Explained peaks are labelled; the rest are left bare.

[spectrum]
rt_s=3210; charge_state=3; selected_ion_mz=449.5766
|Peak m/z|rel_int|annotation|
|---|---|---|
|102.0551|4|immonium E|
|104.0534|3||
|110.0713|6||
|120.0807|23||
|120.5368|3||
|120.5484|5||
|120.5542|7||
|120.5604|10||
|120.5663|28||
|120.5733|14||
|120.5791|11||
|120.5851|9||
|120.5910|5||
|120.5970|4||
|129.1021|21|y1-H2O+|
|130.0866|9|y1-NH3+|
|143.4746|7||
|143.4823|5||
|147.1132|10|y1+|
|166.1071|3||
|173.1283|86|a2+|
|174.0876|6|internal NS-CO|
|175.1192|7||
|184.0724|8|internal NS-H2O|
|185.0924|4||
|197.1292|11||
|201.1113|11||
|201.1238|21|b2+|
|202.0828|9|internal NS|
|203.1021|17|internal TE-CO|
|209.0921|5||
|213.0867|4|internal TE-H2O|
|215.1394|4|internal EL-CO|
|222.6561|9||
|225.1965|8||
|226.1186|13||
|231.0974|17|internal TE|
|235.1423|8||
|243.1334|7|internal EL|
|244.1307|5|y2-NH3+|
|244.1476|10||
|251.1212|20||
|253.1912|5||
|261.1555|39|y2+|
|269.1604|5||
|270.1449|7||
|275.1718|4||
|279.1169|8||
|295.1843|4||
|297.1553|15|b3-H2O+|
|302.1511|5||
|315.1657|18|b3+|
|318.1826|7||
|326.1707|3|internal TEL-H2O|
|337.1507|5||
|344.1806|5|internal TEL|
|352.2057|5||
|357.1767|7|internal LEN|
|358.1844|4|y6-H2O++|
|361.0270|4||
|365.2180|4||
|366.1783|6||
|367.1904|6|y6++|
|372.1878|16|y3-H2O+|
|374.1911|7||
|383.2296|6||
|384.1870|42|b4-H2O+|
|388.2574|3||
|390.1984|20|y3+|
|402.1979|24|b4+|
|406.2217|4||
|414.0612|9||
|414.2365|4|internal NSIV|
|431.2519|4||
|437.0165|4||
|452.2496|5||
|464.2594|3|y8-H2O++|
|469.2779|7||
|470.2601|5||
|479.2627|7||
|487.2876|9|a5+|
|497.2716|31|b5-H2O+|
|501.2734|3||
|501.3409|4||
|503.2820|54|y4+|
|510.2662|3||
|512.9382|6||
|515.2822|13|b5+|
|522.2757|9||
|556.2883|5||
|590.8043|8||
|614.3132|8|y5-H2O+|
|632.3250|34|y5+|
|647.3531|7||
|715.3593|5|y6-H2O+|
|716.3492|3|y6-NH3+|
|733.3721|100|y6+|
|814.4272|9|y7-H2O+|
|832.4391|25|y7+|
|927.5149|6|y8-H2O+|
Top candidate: SLNSIVTELENK
Confidence: almost certain
Modified residues: none; Formula: C57H99N15O22; Explained intensity: 63%; Cleavages seen: 10 of 11; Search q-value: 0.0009; Protein match: Chromosome condensation protein dpy-27 (dpy-27, P48996); Protein positions: 380-391; Protein's organism: Caenorhabditis elegans; Measured neutral mass: 1345.708 Da; Residues the ladder does not order: S1-L2

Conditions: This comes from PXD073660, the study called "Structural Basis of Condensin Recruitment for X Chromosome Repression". Species of origin: Caenorhabditis elegans. For digestion, trypsin was used. Acquisition instrument: Orbitrap Ascend.